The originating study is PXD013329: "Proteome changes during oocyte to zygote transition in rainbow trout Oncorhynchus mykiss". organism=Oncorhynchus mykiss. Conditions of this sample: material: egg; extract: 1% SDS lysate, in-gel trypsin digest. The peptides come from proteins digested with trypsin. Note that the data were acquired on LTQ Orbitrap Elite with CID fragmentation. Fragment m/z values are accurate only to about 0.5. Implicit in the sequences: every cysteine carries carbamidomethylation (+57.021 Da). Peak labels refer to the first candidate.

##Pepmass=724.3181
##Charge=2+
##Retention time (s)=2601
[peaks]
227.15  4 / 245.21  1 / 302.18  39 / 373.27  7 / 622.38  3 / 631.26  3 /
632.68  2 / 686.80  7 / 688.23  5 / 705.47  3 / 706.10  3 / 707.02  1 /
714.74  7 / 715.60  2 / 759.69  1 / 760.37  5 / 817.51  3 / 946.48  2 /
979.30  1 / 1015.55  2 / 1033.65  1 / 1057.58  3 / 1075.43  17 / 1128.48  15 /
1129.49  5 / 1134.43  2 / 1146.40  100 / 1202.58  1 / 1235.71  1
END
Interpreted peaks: 302.18 (y3+) | 373.27 (y4+) | 631.26 (y6+) | 760.37 (y7+) | 688.23 (b6+) | 817.51 (b7+) | 946.48 (b8+) | 1075.43 (b9+) | 1146.40 (b10+) | 1057.58 (b9-H2O+) | 1128.48 (b10-H2O+)
Suggested sequence: VITMNEEEEAPEG
How sure: 0.99
Alternative assignments: none in contention
PTMs: none | Elemental formula: C59H94N14O26S | Calculated mass: 1446.6184 Da | Bond coverage: 5 of 12 | Precursor neutral mass: 1446.622 Da | Stretches of unproven order: V1-E6, P11-G13